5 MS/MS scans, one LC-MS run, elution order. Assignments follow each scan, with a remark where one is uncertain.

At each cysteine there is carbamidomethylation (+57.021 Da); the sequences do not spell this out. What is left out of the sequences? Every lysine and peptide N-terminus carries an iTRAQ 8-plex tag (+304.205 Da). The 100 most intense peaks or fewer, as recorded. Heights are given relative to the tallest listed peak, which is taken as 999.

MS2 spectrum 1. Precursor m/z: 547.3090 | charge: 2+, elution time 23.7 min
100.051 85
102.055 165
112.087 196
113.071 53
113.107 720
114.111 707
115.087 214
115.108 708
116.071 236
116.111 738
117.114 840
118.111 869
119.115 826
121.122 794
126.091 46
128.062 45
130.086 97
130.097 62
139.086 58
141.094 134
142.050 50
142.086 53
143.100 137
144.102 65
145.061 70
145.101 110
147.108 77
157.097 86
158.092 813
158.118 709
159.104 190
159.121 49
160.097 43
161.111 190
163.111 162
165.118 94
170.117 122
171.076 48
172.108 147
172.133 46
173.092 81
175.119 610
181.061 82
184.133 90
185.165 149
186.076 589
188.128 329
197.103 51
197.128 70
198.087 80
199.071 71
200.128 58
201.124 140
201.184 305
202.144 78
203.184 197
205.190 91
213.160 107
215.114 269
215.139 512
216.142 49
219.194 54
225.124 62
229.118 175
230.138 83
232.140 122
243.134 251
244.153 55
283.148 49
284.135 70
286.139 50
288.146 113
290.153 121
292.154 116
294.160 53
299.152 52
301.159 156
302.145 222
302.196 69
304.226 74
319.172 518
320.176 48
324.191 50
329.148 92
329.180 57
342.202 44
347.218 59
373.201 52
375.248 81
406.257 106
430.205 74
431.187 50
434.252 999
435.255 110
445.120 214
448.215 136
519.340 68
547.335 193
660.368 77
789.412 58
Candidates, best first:
1) EIVESGR | almost certain
Theoretical neutral mass: 1092.6082 Da | Error: -4.3 ppm | Explained intensity: 55% | Measured neutral mass: 1092.603 Da | Residues whose order the peaks leave open: I2-V3
Peak labels:
175.12 y1
232.14 y2
319.17 y3
448.22 y4
660.37 y6
434.25 b1
158.09 y1-NH3
215.11 y2-NH3
301.16 y3-H2O
302.15 y3-NH3
430.21 y4-H2O
431.19 y4-NH3
406.26 a1
519.34 a2
324.19 IVE-H2O internal
342.20 IVE internal
102.06 imm E
112.09 imm R-NH3
113.11 reporter
114.11 reporter
115.11 reporter
116.11 reporter
117.11 reporter
118.11 reporter
119.12 reporter
121.12 reporter
320.18 y3 M+1
435.26 b1 M+1

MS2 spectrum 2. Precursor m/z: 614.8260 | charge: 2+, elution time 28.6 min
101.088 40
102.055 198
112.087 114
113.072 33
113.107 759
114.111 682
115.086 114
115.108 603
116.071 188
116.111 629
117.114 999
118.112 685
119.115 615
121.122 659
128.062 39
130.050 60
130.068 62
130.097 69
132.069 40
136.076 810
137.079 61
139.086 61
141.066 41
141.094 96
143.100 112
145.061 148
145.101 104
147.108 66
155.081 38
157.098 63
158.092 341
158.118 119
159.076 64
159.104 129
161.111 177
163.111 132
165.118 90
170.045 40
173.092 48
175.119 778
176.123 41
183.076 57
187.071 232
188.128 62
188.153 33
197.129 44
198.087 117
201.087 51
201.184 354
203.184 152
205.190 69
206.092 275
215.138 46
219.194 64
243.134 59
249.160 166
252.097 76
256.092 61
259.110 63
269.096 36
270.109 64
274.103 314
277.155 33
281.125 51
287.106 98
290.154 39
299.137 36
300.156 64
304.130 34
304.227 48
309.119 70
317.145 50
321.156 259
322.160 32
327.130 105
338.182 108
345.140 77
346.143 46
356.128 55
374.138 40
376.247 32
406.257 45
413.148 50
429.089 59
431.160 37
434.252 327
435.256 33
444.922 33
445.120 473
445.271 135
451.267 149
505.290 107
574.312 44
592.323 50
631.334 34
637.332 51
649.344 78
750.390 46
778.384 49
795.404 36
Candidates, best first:
1) EASGELYR | almost certain
Theoretical neutral mass: 1227.6402 Da | Error: -2.3 ppm | Explained intensity: 63% | Measured neutral mass: 1227.637 Da | Residues whose order the peaks leave open: none
Peak labels:
175.12 y1
338.18 y2
451.27 y3
637.33 y5
795.40 y7
434.25 b1
505.29 b2
592.32 b3
649.34 b4
778.38 b5
158.09 y1-NH3
321.16 y2-NH3
574.31 b3-H2O
631.33 b4-H2O
406.26 a1
750.39 a5
256.09 SGE-H2O internal
274.10 SGE internal
300.16 GEL internal
345.14 ASGE internal
102.06 imm E
112.09 imm R-NH3
136.08 imm Y
113.11 reporter
114.11 reporter
115.11 reporter
116.11 reporter
117.11 reporter
118.11 reporter
119.12 reporter
121.12 reporter
137.08 imm Y M+1
176.12 y1 M+1
322.16 y2-NH3 M+1
435.26 b1 M+1

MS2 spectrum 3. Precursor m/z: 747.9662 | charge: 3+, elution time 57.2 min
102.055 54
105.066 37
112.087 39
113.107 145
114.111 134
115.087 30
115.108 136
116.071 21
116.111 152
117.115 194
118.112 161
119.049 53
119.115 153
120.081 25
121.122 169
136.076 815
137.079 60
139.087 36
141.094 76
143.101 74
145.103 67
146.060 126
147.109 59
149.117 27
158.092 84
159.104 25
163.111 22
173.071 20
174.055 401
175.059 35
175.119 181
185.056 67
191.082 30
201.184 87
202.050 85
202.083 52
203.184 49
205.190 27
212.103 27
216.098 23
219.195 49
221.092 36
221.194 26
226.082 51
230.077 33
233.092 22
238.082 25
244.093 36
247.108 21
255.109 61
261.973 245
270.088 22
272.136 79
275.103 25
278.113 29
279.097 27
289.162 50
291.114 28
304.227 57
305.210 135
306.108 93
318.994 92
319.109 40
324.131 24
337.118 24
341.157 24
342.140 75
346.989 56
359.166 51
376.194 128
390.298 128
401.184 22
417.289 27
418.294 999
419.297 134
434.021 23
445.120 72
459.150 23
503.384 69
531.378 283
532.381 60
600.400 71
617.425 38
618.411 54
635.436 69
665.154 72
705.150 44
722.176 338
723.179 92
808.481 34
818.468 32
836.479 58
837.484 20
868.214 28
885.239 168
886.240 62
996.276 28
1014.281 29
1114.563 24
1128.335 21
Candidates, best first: no reliable match
Measured neutral mass: 2240.877 Da

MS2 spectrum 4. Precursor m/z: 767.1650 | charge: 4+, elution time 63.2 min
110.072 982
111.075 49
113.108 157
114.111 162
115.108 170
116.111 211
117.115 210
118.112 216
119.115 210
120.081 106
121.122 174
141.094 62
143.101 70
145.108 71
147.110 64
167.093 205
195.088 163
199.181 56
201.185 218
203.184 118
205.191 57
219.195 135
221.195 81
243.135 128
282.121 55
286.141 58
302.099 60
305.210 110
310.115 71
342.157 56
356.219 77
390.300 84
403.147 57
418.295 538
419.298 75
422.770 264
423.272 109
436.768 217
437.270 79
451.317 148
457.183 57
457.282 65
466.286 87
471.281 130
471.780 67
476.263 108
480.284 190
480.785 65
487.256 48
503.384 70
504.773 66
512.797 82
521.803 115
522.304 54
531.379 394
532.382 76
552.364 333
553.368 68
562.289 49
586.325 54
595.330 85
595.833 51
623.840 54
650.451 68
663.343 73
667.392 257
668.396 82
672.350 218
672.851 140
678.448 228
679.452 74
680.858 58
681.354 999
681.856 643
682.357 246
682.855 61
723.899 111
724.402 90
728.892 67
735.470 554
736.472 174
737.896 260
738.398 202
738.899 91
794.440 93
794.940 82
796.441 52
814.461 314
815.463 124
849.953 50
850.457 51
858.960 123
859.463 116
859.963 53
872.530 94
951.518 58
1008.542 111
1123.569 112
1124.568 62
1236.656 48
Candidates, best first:
1) LLFGHSTEGDILELIDGHFDTK | almost certain
Theoretical neutral mass: 3064.6331 Da | Error: -0.7 ppm | Explained intensity: 86% | Measured neutral mass: 3064.631 Da | Residues whose order the peaks leave open: T7-E8
Peak labels:
451.32 y1
552.36 y2
667.39 y3
814.46 y4
951.52 y5
476.26 y5²⁺
1008.54 y6
504.77 y6²⁺
1123.57 y7
562.29 y7²⁺
1236.66 y8
796.44 y11²⁺
418.30 b1
531.38 b2
678.45 b3
735.47 b4
872.53 b5
436.77 b5²⁺
480.28 b6²⁺
595.33 b8²⁺
623.84 b9²⁺
681.35 b10²⁺
737.90 b11²⁺
794.44 b12²⁺
858.96 b13²⁺
471.28 b6-H2O²⁺
521.80 b7-H2O²⁺
586.33 b8-H2O²⁺
672.35 b10-H2O²⁺
728.89 b11-H2O²⁺
849.95 b13-H2O²⁺
390.30 a1
503.38 a2
650.45 a3
167.09 GH-CO internal
195.09 GH internal
243.14 LE internal
282.12 GHS internal
286.14 GDI internal
302.10 EGD internal
310.12 DGH internal
342.16 FGH internal
356.22 ILE internal
403.15 TEGD internal
457.18 DGHF internal
110.07 imm H
305.21 cleaved tag
113.11 reporter
114.11 reporter
115.11 reporter
116.11 reporter
117.12 reporter
118.11 reporter
119.12 reporter
121.12 reporter
111.08 imm H M+1
419.30 b1 M+1
437.27 b5²⁺ M+1
471.78 b6-H2O²⁺ M+1
480.79 b6²⁺ M+1
522.30 b7-H2O²⁺ M+1
532.38 b2 M+1
553.37 y2 M+1
595.83 b8²⁺ M+1
668.40 y3 M+1
672.85 b10-H2O²⁺ M+1
679.45 b3 M+1
681.86 b10²⁺ M+1
682.36 b10²⁺ M+2
682.86 b10²⁺ M+3
736.47 b4 M+1
738.40 b11²⁺ M+1
738.90 b11²⁺ M+2
794.94 b12²⁺ M+1
815.46 y4 M+1
850.46 b13-H2O²⁺ M+1
859.46 b13²⁺ M+1
859.96 b13²⁺ M+2
1124.57 y7 M+1

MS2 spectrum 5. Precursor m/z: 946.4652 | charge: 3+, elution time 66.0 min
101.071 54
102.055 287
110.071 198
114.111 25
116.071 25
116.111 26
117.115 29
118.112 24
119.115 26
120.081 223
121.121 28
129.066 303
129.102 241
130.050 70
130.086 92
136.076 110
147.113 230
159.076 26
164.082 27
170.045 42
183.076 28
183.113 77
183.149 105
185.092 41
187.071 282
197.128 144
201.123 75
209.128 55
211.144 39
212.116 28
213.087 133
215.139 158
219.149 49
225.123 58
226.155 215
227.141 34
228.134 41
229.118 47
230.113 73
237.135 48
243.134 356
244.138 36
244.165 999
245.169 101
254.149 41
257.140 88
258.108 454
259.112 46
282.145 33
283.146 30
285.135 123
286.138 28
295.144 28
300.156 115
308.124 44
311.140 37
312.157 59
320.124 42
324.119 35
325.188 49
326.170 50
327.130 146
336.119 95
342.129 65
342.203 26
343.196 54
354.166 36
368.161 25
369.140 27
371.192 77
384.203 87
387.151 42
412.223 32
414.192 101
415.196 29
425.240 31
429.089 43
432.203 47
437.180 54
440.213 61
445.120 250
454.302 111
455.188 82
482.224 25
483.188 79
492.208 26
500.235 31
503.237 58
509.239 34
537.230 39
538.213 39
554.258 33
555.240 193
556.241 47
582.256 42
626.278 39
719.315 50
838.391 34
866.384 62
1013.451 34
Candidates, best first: unknown
Measured neutral mass: 2836.374 Da

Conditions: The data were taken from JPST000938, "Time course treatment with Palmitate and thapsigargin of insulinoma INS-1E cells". Source organism: Rattus rattus. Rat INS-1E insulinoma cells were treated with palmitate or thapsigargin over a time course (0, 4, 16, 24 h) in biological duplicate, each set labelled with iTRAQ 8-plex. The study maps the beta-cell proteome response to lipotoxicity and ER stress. Sample details: material: INS-1E insulinoma cells; strain: INS-1E. Protease for the digest: trypsin. MS/MS on LTQ Orbitrap Velos, fragmentation by HCD.